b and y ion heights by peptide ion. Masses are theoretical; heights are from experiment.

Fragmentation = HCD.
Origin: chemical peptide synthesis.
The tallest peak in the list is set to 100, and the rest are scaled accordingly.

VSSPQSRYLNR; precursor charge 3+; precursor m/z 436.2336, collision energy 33
175.119 ... 7% [y(1)]; 187.108 ... 5% [b(2)]; 289.162 ... 2% [y(2)]; 404.725 ... 4% [y(6)^2+]; 468.754 ... 6% [y(7)^2+]; 509.769 ... 1% [b(9)^2+]; 517.281 ... 28% [y(8)^2+]; 560.797 ... 46% [y(9)^2+]; 565.309 ... 3% [y(4)]; 604.313 ... 100% [y(10)^2+]

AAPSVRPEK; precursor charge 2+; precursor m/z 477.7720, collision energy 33
147.113 ... 31% [y(1)]; 240.134 ... 4% [b(3)]; 276.155 ... 12% [y(2)]; 373.208 ... 70% [y(3)]; 582.336 ... 100% [b(6)]; 628.378 ... 2% [y(5)]; 808.431 ... 21% [b(8)]

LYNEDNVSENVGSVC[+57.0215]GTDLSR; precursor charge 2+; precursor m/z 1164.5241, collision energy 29
175.119 ... 4% [y(1)]; 262.151 ... 8% [y(2)]; 277.155 ... 7% [b(2)]; 375.235 ... 13% [y(3)]; 391.198 ... 7% [b(3)]; 490.262 ... 8% [y(4)]; 520.240 ... 4% [b(4)]; 591.310 ... 4% [y(5)]; 635.267 ... 5% [b(5)]; 648.331 ... 19% [y(6)]
749.310 ... 7% [b(6)]; 808.362 ... 45% [y(7)]; 848.378 ... 19% [b(7)]; 907.430 ... 17% [y(8)]; 935.411 ... 2% [b(8)]; 994.462 ... 18% [y(9)]; 1051.484 ... 100% [y(10)]; 1150.552 ... 24% [y(11)]; 1178.496 ... 2% [b(10)]; 1264.595 ... 36% [y(12)]
1277.564 ... 11% [b(11)]; 1393.638 ... 21% [y(13)]; 1480.670 ... 83% [y(14)]; 1579.738 ... 11% [y(15)]; 1693.781 ... 8% [y(16)]; 1808.808 ... 8% [y(17)]; 1937.851 ... 2% [y(18)]

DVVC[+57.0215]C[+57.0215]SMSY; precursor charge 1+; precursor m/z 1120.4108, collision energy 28
215.103 ... 70% [b(2)]; 269.113 ... 10% [y(2)]; 314.171 ... 100% [b(3)]; 400.154 ... 12% [y(3)]; 474.202 ... 96% [b(4)]; 634.232 ... 38% [b(5)]; 647.216 ... 38% [y(5)]; 721.264 ... 62% [b(6)]; 807.247 ... 68% [y(6)]; 852.305 ... 27% [b(7)]
906.315 ... 15% [y(7)]; 939.337 ... 15% [b(8)]

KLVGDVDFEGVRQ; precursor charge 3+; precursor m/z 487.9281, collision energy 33
147.076 ... 30% [y(1)]; 242.186 ... 4% [b(2)]; 303.178 ... 12% [y(2)]; 341.255 ... 9% [b(3)]; 364.203 ... 1% [b(7)^2+]; 368.193 ... 3% [y(6)^2+]; 398.276 ... 2% [b(4)]; 402.246 ... 8% [y(3)]; 459.267 ... 100% [y(4)]; 513.303 ... 17% [b(5)]
588.310 ... 38% [y(5)]; 612.372 ... 10% [b(6)]; 727.398 ... 36% [b(7)]; 735.378 ... 11% [y(6)]; 850.405 ... 3% [y(7)]; 874.467 ... 8% [b(8)]

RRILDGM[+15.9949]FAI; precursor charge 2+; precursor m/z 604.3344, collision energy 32
132.102 ... 8% [y(1)]; 203.139 ... 12% [y(2)]; 313.210 ... 3% [b(2)]; 327.706 ... 100% [b(5)^2+]; 350.207 ... 4% [y(3)]; 356.217 ... 5% [b(6)^2+]; 429.734 ... 8% [b(7)^2+]; 503.269 ... 10% [b(8)^2+]; 538.787 ... 18% [b(9)^2+]; 539.378 ... 3% [b(4)]
554.264 ... 2% [y(5)]; 654.405 ... 24% [b(5)]; 858.461 ... 2% [b(7)]

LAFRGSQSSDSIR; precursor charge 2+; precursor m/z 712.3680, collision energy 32
175.119 ... 53% [y(1)]; 185.128 ... 10% [b(2)]; 288.203 ... 7% [y(2)]; 375.235 ... 97% [y(3)]; 488.298 ... 14% [b(4)]; 490.262 ... 5% [y(4)]; 525.254 ... 5% [b(10)^2+]; 546.773 ... 5% [y(10)^2+]; 568.770 ... 5% [b(11)^2+]; 577.294 ... 5% [y(5)]
620.307 ... 8% [y(11)^2+]; 655.826 ... 5% [y(12)^2+]; 664.326 ... 13% [y(6)]; 760.410 ... 7% [b(7)]; 792.385 ... 8% [y(7)]; 847.442 ... 4% [b(8)]; 879.417 ... 10% [y(8)]; 934.474 ... 6% [b(9)]; 936.438 ... 56% [y(9)]; 1049.501 ... 100% [b(10)]
1136.533 ... 25% [b(11)]; 1249.617 ... 16% [b(12)]

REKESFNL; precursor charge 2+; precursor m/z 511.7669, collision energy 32
132.102 ... 32% [y(1)]; 246.145 ... 60% [y(2)]; 286.151 ... 15% [b(2)]; 315.664 ... 15% [b(5)^2+]; 389.198 ... 14% [b(6)^2+]; 414.246 ... 25% [b(3)]; 446.220 ... 55% [b(7)^2+]; 480.245 ... 28% [y(4)]; 543.289 ... 44% [b(4)]; 630.321 ... 45% [b(5)]
777.389 ... 100% [b(6)]; 891.432 ... 32% [b(7)]

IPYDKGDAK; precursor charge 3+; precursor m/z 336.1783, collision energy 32
147.113 ... 67% [y(1)]; 218.150 ... 100% [y(2)]; 333.177 ... 16% [y(3)]; 390.198 ... 72% [y(4)]; 398.695 ... 14% [y(7)^2+]; 447.222 ... 5% [y(8)^2+]; 518.293 ... 62% [y(5)]; 633.320 ... 73% [y(6)]; 796.384 ... 71% [y(7)]

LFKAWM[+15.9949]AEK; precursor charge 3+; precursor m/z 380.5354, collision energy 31
147.113 ... 28% [y(1)]; 261.160 ... 2% [b(2)]; 347.193 ... 24% [y(3)]; 440.223 ... 31% [y(7)^2+]; 494.228 ... 19% [y(4)]; 513.758 ... 12% [y(8)^2+]; 680.307 ... 27% [y(5)]; 751.344 ... 100% [y(6)]; 879.439 ... 9% [y(7)]

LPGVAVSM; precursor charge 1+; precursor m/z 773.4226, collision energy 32
150.058 ... 2% [y(1)]; 211.144 ... 22% [b(2)]; 237.090 ... 26% [y(2)]; 268.166 ... 56% [b(3)]; 336.159 ... 4% [y(3)]; 367.234 ... 60% [b(4)]; 407.196 ... 4% [y(4)]; 438.271 ... 100% [b(5)]; 506.264 ... 2% [y(5)]; 537.340 ... 60% [b(6)]
624.372 ... 12% [b(7)]; 660.339 ... 62% [y(7)]